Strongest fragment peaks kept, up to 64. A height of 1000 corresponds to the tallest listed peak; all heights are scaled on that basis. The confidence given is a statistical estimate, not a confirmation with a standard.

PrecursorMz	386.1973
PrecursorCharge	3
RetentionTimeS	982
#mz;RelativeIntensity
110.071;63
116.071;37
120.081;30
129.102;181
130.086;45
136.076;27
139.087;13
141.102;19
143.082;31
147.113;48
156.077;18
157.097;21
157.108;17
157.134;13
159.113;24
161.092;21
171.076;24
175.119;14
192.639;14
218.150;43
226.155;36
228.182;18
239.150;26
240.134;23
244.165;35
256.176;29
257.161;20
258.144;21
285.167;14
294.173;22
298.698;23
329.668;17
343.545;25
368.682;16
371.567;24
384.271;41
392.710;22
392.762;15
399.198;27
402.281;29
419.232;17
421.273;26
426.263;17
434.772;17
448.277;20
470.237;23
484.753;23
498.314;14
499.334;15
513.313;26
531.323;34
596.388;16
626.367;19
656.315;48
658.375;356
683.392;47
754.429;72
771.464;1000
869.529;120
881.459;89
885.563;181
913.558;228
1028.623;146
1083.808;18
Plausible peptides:
1. STSPKWAHDK (confidence 90%)
Mods: none | Theoretical neutral mass: 1155.5673 Da | Share of listed intensity explained: 16% | Bond coverage: 7 of 9 | From protein: Thyroid hormone receptor-associated protein 3 (THRAP3, Q9Y2W1) | Location: 917-926 | Organism: Homo sapiens | Stretches of unproven order: S1-T2, H8-D9
Assigned peaks: imm H (110.071), y1-H2O (129.102), y1-NH3 (130.086), y1 (147.113), a2 (161.092), b2-H2O (171.076), y6^2 (392.710), y3 (399.198), y4 (470.237), y8^2 (484.753), y5 (656.315), y7 (881.459)

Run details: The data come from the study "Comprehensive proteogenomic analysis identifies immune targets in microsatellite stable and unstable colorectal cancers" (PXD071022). The analysed material came from Homo sapiens. The sample: material: primary tumor tissue (colon); clinical group: colorectal adenocarcinoma; extract: HLA class I peptides (W6/32 immunoprecipitation). Sample preparation did not include digestion with a protease. The spectra were recorded on Orbitrap Ascend.